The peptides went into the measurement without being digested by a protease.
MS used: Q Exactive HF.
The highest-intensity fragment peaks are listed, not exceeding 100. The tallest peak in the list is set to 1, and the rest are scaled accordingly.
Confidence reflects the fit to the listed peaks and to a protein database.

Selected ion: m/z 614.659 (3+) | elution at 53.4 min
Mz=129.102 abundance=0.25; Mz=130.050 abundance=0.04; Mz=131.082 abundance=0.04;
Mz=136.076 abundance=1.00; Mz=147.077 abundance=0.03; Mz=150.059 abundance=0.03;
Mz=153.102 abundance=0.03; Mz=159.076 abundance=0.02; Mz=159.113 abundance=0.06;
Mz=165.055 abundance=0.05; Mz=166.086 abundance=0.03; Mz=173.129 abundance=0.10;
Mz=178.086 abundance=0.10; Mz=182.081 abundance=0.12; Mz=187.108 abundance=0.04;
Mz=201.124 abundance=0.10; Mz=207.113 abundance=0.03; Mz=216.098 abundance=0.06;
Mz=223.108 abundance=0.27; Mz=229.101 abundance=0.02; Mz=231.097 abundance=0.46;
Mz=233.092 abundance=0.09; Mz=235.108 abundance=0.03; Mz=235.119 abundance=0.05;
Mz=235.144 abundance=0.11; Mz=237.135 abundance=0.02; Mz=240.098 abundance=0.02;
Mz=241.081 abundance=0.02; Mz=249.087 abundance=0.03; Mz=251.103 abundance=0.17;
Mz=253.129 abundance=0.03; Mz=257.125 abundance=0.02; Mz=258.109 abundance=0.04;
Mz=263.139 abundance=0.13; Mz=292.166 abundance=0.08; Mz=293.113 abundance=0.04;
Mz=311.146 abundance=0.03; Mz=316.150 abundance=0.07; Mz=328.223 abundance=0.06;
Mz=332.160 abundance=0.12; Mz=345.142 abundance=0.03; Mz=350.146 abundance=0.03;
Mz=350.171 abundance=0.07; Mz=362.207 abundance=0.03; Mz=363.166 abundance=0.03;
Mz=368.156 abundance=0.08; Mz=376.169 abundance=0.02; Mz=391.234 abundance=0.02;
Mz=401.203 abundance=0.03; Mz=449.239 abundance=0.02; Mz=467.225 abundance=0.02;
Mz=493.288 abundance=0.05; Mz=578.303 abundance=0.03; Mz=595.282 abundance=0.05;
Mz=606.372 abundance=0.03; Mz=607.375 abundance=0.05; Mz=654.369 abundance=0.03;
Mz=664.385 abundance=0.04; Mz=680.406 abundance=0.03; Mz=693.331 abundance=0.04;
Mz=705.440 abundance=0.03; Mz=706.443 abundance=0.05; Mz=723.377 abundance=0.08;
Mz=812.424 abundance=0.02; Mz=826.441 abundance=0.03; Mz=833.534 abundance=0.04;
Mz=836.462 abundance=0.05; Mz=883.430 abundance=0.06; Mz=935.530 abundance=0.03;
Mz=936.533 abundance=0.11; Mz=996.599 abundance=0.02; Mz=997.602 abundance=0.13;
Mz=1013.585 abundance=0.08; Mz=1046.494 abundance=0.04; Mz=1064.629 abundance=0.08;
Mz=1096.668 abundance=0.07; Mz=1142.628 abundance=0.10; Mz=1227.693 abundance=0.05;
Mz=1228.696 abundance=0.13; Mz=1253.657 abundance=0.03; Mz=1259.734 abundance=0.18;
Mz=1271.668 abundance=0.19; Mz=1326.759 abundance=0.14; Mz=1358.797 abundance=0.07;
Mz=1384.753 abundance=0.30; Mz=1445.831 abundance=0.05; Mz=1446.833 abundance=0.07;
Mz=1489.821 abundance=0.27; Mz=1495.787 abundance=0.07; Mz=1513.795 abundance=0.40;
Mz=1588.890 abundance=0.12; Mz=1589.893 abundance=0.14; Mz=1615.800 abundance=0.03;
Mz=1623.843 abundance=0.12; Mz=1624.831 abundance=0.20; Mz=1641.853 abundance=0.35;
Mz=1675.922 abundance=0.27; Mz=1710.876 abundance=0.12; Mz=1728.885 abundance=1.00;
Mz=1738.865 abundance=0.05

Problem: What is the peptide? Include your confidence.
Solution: ISQELEELRAEQQRL
Confidence: strong, 90%

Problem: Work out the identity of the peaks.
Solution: a2 = 173.13 | b2 = 201.12 | internal SQE = 345.14 | y13-H2O²⁺ = 812.42 | y8 = 1013.59 | y9 = 1142.63 | y10-H2O = 1253.66 | y10 = 1271.67 | y11 = 1384.75 | y12-H2O = 1495.79 | y12 = 1513.80 | y13-H2O = 1623.84 | y13-NH3 = 1624.83 | y13 = 1641.85 | b14 = 1710.88 | y14 = 1728.89
Likely co-fragmented peptide: YSVYVYKVLKQVHPD (3+, m/z 613.33): y2 = 231.10 | b2 = 251.10 | b3 = 350.17 | y3 = 368.16 | y4 = 467.23 | y5 = 595.28 | y6 = 723.38 | y7 = 836.46 | y8 = 935.53